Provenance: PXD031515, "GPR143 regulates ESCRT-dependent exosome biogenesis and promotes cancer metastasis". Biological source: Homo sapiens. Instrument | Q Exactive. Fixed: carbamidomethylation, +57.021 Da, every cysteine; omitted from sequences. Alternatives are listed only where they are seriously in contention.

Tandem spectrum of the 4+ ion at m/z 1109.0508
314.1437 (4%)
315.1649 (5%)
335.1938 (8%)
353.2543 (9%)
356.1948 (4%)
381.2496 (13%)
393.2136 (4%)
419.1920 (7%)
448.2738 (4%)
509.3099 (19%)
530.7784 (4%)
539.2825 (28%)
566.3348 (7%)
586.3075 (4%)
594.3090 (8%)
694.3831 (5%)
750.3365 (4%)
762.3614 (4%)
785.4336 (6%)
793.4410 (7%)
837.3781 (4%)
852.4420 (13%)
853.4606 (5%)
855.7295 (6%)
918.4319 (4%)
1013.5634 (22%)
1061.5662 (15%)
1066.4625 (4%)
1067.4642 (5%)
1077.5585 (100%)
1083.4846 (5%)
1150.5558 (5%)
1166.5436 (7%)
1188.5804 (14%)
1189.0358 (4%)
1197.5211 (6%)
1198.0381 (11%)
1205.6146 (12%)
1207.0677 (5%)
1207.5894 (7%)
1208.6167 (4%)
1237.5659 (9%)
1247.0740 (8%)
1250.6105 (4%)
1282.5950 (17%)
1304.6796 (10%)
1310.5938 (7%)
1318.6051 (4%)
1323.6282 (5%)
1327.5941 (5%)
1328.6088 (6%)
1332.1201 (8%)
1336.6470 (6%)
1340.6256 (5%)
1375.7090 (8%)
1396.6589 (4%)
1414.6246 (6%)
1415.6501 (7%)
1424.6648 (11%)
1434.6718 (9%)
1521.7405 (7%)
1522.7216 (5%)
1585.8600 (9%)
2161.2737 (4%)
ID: unknown
Neutral mass: 4432.174 Da